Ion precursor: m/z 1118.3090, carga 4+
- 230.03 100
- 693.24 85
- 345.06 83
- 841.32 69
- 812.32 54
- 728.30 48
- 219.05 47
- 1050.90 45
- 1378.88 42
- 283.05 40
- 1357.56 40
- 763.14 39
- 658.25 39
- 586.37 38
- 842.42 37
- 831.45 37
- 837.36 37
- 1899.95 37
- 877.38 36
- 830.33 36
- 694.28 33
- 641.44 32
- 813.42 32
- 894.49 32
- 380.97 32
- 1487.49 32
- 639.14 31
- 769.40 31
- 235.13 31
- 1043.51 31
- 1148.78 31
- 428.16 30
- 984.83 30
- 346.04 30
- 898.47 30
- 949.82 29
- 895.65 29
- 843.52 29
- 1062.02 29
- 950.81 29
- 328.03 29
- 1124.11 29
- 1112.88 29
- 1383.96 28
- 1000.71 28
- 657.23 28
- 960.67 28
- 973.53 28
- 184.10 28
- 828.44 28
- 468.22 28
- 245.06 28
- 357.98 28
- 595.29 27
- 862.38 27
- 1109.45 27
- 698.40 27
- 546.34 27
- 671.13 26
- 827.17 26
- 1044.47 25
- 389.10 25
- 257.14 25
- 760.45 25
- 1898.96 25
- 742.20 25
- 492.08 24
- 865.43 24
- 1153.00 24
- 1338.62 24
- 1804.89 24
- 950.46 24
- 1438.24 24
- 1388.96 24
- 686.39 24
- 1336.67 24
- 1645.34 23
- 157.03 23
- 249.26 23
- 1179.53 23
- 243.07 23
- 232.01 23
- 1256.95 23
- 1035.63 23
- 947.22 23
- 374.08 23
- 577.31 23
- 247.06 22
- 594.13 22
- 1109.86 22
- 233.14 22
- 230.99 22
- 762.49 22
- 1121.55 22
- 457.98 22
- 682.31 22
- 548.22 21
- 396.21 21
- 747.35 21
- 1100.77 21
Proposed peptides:
* NDDFIELDYTILLHDIASQEIIPWQMQVLWHPQYGTK (prob. 90%)
Molecular formula: C207H305N49O60S
Calculated mass: 4469.2042 Da
Matched intensity: 18%
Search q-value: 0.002
Neutral mass: 4469.207 Da
Residues whose order the peaks leave open: N1-D2, I5-Q19, E20-I22, P23-Q25, M26-W30, P32-Q33, Y34-K37
What each peak is:
  230.03 b2
  328.03 b3-NH3
  345.06 b3
  468.22 y4
  492.08 b4
  577.31 a5
  693.24 y6
  694.28 y6+i
  830.33 y7
  1109.45 b19^2
  1338.62 y11-H2O
  1487.49 y12
  1898.96 y15

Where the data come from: Protein cleavage by trypsin. Tandem mass spectra were obtained by HCD. The fragment scans are low resolution (about ±0.5 m/z).